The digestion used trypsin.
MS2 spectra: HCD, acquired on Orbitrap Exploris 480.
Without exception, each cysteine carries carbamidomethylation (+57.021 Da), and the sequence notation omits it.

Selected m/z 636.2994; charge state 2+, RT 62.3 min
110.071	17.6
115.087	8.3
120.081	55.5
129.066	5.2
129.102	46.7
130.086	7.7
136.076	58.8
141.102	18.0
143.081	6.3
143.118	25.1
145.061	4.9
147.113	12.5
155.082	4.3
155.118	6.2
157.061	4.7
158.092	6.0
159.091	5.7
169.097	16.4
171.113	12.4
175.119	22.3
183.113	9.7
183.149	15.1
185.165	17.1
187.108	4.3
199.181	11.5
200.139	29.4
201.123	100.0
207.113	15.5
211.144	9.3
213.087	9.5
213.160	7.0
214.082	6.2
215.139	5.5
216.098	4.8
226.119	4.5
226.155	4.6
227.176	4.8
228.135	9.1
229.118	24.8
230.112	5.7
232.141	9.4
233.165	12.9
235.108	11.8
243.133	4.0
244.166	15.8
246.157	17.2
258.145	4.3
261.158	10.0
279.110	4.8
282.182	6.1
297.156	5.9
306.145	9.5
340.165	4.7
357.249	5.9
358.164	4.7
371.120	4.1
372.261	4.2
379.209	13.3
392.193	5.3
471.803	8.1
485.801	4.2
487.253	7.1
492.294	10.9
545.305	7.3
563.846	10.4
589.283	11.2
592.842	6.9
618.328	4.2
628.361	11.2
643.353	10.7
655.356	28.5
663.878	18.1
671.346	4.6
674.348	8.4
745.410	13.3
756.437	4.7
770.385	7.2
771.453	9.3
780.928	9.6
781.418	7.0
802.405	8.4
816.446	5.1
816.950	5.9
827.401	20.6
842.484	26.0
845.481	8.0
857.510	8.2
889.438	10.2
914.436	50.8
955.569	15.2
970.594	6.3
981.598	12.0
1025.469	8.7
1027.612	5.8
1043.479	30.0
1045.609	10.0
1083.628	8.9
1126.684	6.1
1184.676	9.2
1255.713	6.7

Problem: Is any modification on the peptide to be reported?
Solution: No, there is none to report.

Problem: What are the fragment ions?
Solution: 175.119 (y1); 232.141 (y2); 379.209 (y3); 492.294 (y4); 655.356 (y5); 770.385 (y6); 827.401 (y7); 914.436 (y8); 1043.479 (y9); 229.118 (b2); 358.164 (b3); 158.092 (y1-NH3); 1025.469 (y9-H2O); 201.123 (a2); 120.081 (Imm-F); 136.076 (Imm-Y)

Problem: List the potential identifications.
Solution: {"DLESGDYLFGR": "very high"}

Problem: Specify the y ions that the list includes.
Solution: y1, y2, y3, y4, y5, y6, y7, y8 and y9.